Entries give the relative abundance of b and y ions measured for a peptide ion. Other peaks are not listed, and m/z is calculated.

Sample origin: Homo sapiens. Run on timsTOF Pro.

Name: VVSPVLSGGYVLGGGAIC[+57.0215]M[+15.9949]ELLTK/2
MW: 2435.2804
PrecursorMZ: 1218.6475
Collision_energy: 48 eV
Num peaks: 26
199.144 60 b2
248.160 65 y2
286.176 77 b3
361.245 43 y3
383.229 84 b4
474.329 60 y4
482.297 51 b5
595.381 100 b6
603.371 52 y5
682.413 64 b7
739.435 46 b8
750.407 84 y6
796.456 67 b9
910.437 64 y7
959.520 63 b10
1023.521 70 y8
1058.588 46 b11
1094.558 72 y9
1151.580 71 y10
1171.672 33 b12
1208.601 12 y11
1228.694 69 b13
1265.623 65 y12
1342.737 52 b15
1378.707 70 y13
1477.775 65 y14

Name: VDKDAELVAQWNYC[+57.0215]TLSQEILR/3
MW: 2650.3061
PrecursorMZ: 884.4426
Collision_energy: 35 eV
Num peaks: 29
288.203 11 y2
401.287 91 y3
458.225 57 b4
471.251 42 b9++
529.262 33 b5
530.330 82 y4
535.280 60 b10++
628.320 68 b11++
641.827 68 y10++
658.304 46 b6
658.388 59 y5
685.341 28 b12++
698.848 60 y11++
745.420 69 y6
766.873 62 b13++
771.388 80 b7
846.888 43 b14++
858.504 30 y7
870.457 29 b8
897.412 96 b15++
941.494 100 b9
959.552 51 y8
1062.033 30 y17++
1069.552 10 b10
1119.583 10 y9
1126.020 68 b19++
1182.562 34 b20++
1282.646 21 y10
1396.689 11 y11

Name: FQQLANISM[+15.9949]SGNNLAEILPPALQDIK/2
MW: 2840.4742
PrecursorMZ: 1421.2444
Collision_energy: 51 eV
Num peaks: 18
375.224 16 y3
404.193 19 b3
503.282 41 y4
517.277 41 b4
588.314 9 b5
616.366 26 y5
687.404 39 y6
702.357 60 b6
784.456 44 y7
815.441 44 b7
881.509 100 y8
902.473 28 b8
994.593 34 y9
1107.677 7 y10
1236.720 19 y11
1420.841 30 y13
1421.648 30 b13
1605.769 23 b15

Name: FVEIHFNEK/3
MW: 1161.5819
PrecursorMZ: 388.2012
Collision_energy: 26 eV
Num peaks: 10
276.155 44 y2
337.666 80 y5++
376.187 52 b3
390.198 100 y3
458.730 82 y7++
537.267 99 y4
626.330 74 b5
674.326 62 y5
787.410 22 y6
916.452 39 y7